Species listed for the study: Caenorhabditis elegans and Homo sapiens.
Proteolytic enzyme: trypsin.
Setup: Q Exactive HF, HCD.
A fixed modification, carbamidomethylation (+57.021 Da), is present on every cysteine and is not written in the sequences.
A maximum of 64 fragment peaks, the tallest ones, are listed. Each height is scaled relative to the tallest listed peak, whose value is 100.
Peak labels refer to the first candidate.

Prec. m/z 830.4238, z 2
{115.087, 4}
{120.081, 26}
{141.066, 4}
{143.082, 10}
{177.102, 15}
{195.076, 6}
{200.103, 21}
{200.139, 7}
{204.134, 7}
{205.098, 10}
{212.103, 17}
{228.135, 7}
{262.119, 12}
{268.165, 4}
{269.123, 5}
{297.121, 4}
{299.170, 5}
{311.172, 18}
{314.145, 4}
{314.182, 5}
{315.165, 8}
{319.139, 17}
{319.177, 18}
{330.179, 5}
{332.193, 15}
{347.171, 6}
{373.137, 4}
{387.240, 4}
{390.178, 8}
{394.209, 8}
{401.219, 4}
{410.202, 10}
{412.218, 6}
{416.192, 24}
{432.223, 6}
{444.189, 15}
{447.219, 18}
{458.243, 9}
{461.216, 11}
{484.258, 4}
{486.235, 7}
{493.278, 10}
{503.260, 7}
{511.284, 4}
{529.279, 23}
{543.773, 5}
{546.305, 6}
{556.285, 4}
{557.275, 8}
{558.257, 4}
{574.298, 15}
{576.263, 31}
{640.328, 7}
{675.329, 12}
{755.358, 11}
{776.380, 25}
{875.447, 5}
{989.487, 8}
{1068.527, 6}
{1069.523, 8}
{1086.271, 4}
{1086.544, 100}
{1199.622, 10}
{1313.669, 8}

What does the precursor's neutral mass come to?
It comes to 1658.833 Da, via (m/z − 1.00728) × 2.

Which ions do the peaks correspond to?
{"204.134": "y2+", "332.193": "y3+", "447.219": "y4+", "576.263": "y5+", "675.329": "y6+", "776.380": "y7+", "875.447": "y8+", "989.487": "y9+", "1086.544": "y10+", "543.773": "y10++", "1199.622": "y11+", "1313.669": "y12+", "143.082": "b2+", "200.103": "b3+", "347.171": "b4+", "461.216": "b5+", "574.298": "b6+", "314.182": "y3-H2O+", "315.165": "y3-NH3+", "558.257": "y5-H2O+", "1068.527": "y10-H2O+", "1069.523": "y10-NH3+", "444.189": "b5-NH3+", "556.285": "b6-H2O+", "557.275": "b6-NH3+", "115.087": "a2+", "319.177": "a4+", "546.305": "a6+", "177.102": "internal-GF-CO", "200.139": "internal-NL-CO", "205.098": "internal-GF", "212.103": "internal-PN", "228.135": "internal-NL", "262.119": "internal-FN", "311.172": "internal-PNV", "319.139": "internal-GFN", "373.137": "internal-EDQ", "390.178": "internal-AGFN", "412.218": "internal-PNVT", "432.223": "internal-GFNL", "511.284": "internal-PNVTV", "640.328": "internal-PNVTVE", "120.081": "immonium F"}

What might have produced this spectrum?
AAGFNLPNVTVEDQGK
Estimated confidence: 99%

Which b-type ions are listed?
b2, b3, b4, b5 and b6.

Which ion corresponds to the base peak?
m/z 1086.544 is due to y10+, that is, the last 10 residues (PNVTVEDQGK), charge 1+.

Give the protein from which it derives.
Small ribosomal subunit protein eS17 (rps-17, O01692, Caenorhabditis elegans), residues 111 to 126.

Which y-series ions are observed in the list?
y2, y3, y4, y5, y6, y7, y8, y9, y10, y11 and y12.